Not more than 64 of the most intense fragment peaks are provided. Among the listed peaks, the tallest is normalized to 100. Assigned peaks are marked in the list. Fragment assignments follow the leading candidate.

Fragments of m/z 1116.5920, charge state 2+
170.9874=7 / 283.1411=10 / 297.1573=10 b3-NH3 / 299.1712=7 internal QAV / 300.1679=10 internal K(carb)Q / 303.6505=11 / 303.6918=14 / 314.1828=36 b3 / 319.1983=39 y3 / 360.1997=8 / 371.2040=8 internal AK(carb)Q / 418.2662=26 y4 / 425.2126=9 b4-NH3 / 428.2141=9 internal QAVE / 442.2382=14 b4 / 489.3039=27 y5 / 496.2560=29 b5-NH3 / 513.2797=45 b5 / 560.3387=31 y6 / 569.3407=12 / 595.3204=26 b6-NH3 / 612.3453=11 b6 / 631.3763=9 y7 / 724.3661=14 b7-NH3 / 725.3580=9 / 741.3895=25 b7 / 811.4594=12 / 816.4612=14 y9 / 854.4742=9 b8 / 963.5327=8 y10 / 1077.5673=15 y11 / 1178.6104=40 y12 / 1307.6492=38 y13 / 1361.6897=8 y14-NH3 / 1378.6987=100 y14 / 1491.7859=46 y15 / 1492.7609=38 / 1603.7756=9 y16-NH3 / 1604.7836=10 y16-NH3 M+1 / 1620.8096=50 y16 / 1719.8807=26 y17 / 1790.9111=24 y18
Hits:
  AAK(carb)QAVEIAETNFNAAAAVATK, probable, 90%
Modified residues: carbamylation on K3
Calculated mass: 2231.1546 Da
Precursor error: +6.6 ppm
Bond coverage: 16 of 21
Precursor neutral mass: 2231.169 Da
Order not shown by the fragments: A1-K3, N14-A15, A20-K22

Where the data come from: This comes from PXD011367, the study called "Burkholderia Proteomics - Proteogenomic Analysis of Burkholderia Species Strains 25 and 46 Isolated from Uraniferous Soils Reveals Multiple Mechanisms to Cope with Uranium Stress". Organism(s): Burkholderia sp. H5.7(2011). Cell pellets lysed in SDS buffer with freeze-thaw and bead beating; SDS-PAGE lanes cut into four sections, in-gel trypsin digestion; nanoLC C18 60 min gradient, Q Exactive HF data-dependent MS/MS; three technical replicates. Experimental condition: strain: SRS-46; genome: SAMN08567954; material: cells; treatment: uranyl nitrate; dose: 1000 µM uranium; time: 1 day; medium: 4 M medium with 0.04% yeast extract. Digested with trypsin.